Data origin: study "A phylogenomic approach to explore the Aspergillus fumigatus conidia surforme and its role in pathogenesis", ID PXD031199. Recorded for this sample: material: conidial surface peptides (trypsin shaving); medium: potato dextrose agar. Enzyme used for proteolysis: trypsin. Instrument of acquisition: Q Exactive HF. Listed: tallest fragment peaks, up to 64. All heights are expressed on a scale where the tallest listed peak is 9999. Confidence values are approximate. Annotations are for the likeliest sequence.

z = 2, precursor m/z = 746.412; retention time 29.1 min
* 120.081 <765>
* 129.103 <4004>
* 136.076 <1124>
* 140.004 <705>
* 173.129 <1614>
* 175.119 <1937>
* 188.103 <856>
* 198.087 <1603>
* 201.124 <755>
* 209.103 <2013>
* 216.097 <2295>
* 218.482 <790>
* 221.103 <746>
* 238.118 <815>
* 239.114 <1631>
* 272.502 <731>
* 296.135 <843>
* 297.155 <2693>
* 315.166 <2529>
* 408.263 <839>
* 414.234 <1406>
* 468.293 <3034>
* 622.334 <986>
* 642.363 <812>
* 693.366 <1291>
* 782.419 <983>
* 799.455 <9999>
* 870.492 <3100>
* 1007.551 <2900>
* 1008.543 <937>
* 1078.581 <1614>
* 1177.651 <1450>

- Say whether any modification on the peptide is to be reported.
  No modification to report.

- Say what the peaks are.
  173.129 internal TV-CO, 175.119 y1, 188.103 a2, 198.087 b2-H2O, 201.124 internal TV, 209.103 internal AH, 216.097 b2, 297.155 b3-H2O, 315.166 b3, 414.234 b4, 468.293 y4, 622.334 b6, 693.366 b7, 782.419 y7-NH3, 799.455 y7, 870.492 y8, 1007.551 y9, 1078.581 y10, 1177.651 y11

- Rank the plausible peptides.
  NTVVAHAPPHPPVR 0.99

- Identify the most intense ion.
  m/z 799.455 is identified as y7, representing the last 7 residues (PPHPPVR), charge 1+.

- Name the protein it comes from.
  GPI anchored protein, putative (AFUA_4G09600, Q4WPK6, Aspergillus fumigatus), residues 72 to 85.

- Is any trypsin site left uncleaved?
  No missed sites.